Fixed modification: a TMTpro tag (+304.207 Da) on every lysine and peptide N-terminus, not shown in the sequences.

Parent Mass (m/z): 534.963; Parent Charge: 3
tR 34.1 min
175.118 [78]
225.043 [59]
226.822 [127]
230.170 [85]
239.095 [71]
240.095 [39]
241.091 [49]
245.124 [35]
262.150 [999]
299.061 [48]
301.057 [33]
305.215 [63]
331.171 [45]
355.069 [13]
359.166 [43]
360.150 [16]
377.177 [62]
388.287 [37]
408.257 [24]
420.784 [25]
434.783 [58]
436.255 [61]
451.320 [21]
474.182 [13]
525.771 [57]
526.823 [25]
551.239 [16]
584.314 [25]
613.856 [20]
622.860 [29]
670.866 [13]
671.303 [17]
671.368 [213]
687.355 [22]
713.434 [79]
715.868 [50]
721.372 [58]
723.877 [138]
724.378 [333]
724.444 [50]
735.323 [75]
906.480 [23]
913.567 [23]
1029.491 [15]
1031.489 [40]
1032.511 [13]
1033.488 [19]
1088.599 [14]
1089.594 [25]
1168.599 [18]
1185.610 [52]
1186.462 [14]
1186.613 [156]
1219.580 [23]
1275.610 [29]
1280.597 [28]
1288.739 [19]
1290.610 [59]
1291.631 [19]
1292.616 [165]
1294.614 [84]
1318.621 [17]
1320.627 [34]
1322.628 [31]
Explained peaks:
175.118 y1
262.150 y2
377.177 y3
551.239 y5
735.323 y7
584.314 y8++
436.255 b1
434.783 b2++
526.823 b4++
613.856 b6++
671.368 b7++
245.124 y2-NH3
359.166 y3-H2O
360.150 y3-NH3
408.257 a1
474.182 internal PSSSN[+0.9840]
305.215 whole tag
Candidate peptides:
1. MKPSSSN[+0.9840]SR, 0.99
Modified residues: deamidation on N7 | Molecular formula: C54[13C]14H117N15[15N]4O22S | Calculated monoisotopic mass: 1601.8692 Da | Matched intensity: 43% | Bonds covered: 6 of 8 | Neutral mass: 1601.867 Da | Residues the ladder does not order: P3-S4

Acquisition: Proteins were cut into peptides with trypsin. MS instrument: Orbitrap Fusion Lumos.